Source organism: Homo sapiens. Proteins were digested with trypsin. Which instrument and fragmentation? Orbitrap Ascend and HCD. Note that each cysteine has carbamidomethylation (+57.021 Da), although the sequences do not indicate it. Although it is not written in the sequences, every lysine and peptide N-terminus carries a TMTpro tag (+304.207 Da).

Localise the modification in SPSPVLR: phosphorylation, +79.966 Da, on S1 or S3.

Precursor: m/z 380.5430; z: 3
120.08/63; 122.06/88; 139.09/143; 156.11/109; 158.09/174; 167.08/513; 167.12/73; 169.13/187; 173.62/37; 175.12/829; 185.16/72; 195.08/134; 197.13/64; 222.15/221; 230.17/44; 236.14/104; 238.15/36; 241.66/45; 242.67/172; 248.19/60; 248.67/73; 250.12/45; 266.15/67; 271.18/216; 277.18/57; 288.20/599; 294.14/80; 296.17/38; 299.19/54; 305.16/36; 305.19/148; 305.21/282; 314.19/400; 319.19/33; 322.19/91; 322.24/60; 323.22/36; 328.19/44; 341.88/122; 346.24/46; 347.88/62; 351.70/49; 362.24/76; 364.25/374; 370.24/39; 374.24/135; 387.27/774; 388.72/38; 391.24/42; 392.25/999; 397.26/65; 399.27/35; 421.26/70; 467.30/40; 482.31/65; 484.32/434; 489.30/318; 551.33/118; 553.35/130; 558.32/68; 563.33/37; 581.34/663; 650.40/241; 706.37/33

The signal assigned to b1 at 392.25 and b2 at 489.30 is compatible with S3 and not with S1. It is on S3, making the peptide SPS[+79.9663]PVLR.

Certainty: 99%
Marked peaks: 158.09 -> y1-17; 169.13 -> int. PV-28; 175.12 -> y1; 197.13 -> int. PV; 242.67 -> y4(2+); 271.18 -> y2-17; 277.18 -> y5-98(2+); 288.20 -> y2; 305.21 -> cleaved tag; 347.88 -> prec-98(3+); 364.25 -> a1; 370.24 -> y3-17; 387.27 -> y3; 392.25 -> b1; 467.30 -> y4-17; 484.32 -> y4; 489.30 -> b2; 553.35 -> y5-98; 558.32 -> b3-98; 650.40 -> y6-98